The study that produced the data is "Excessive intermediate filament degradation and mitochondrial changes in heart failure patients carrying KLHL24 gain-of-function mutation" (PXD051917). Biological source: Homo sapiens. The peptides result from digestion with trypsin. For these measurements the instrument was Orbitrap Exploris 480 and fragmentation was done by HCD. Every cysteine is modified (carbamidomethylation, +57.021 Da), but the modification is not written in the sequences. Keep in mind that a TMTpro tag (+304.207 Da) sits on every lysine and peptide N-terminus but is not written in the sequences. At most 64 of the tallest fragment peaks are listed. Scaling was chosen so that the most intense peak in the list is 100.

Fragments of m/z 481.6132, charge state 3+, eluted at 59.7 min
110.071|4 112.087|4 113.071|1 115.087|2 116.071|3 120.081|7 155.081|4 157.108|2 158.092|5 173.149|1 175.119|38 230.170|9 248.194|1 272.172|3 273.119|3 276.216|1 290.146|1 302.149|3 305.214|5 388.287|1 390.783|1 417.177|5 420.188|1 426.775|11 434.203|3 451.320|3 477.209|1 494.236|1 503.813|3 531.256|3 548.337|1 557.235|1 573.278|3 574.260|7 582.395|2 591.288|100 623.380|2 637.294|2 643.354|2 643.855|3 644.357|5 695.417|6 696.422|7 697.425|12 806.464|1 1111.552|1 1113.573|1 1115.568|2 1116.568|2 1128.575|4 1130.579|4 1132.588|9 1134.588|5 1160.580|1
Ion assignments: 175.119 = y1; 290.146 = y2; 494.236 = y4; 591.288 = y5; 426.775 = b2 2+; 503.813 = b4 2+; 157.108 = y1-H2O; 158.092 = y1-NH3; 273.119 = y2-NH3; 420.188 = y3-NH3; 477.209 = y4-NH3; 573.278 = y5-H2O; 574.260 = y5-NH3; 155.081 = internal-PG; 302.149 = internal-PGF; 417.177 = internal-DPGF; 112.087 = imm(R-NH3); 120.081 = imm(F); 305.214 = tag ion
Top candidate: KDPGFDR
Probability correct: 0.99
Modified residues: only the fixed ones | Monoisotopic mass: 1441.8175 Da | Share of listed intensity explained: 64% | From protein: Phosphatidylinositol 4-kinase type 2-alpha (PI4K2A, Q9BTU6) | Residues: 407-413 | Order not fixed by the main ion series: K1-D2